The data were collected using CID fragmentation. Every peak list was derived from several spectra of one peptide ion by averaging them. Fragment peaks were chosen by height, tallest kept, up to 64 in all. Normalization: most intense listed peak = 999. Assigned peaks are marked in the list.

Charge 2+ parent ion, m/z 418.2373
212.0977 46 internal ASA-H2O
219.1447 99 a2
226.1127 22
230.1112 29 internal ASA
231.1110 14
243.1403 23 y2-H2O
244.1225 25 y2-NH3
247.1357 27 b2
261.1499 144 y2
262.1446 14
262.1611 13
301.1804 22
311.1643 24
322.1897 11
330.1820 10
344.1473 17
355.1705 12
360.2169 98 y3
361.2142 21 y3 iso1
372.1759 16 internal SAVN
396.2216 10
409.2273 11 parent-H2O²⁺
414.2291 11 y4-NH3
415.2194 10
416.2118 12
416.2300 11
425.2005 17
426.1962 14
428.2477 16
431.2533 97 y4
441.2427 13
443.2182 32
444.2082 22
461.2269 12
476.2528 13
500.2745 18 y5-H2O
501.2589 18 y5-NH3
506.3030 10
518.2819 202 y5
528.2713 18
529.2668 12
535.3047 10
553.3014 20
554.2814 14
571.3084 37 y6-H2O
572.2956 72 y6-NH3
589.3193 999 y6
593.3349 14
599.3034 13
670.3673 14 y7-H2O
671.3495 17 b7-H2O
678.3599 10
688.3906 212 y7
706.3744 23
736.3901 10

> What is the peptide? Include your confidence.
1) FVASAVNK, probability 0.99

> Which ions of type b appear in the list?
b2.